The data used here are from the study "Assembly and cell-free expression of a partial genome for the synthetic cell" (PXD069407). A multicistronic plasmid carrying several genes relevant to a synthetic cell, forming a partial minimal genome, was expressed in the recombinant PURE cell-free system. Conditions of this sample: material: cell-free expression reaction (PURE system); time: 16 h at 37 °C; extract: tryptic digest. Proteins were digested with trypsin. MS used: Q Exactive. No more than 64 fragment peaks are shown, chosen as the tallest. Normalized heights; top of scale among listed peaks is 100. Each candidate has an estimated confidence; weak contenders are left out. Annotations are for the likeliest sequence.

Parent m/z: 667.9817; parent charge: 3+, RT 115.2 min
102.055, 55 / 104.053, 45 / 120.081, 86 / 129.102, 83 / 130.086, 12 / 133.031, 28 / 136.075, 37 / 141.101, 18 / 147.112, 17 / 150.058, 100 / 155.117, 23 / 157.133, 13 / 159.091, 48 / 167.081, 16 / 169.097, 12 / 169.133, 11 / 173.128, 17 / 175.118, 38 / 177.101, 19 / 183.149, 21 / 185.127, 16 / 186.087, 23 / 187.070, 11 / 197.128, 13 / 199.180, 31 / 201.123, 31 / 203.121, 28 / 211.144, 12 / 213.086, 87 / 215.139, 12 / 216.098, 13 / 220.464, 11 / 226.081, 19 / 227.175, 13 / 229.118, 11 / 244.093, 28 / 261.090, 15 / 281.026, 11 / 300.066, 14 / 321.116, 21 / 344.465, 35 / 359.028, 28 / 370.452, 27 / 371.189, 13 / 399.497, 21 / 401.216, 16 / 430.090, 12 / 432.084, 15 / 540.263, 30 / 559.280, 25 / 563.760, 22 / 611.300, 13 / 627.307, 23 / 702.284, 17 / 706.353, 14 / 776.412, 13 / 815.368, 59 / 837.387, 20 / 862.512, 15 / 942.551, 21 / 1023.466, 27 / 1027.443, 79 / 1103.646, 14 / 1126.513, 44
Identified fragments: 150.06 y1; 1027.44 b8; 815.37 b6; 102.06 E immonium; 159.09 W immonium; 104.05 M immonium; 1126.51 b9; 540.26 internal PDVID; 563.76 b9^2+; 702.28 b5; 261.09 y2-18; 611.30 b10-18^2+; 371.19 internal DALA
Matches: {"WDRDELPDVIDALANEM": "90%"}
Modifications: none | Formula: C86H132N22O31S | Calculated mass: 2000.9150 Da | Share of listed intensity explained: 31% | Cleavages seen: 5 of 16 | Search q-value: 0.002 | Source protein: Glycerol-3-phosphate acyltransferase (plsB, P58130) | Location: 657-673 | Precursor neutral mass: 2000.923 Da | Stretches of unproven order: W1-E5, P7-D8, I10-E16